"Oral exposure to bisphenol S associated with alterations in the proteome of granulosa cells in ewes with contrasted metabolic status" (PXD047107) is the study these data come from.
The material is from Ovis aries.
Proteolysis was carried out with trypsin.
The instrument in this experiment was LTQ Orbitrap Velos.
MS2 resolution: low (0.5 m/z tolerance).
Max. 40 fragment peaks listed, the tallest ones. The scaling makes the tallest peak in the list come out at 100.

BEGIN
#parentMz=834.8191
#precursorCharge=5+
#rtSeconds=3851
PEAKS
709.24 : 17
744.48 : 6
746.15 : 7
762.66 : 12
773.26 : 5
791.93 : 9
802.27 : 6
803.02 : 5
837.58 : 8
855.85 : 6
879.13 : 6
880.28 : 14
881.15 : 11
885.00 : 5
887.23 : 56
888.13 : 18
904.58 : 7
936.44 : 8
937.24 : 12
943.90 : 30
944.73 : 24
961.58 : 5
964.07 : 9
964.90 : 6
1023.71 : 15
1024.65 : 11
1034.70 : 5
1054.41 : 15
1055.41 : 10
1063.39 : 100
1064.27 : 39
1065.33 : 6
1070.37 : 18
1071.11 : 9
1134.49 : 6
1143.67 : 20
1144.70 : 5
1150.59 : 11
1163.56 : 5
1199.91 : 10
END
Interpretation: none found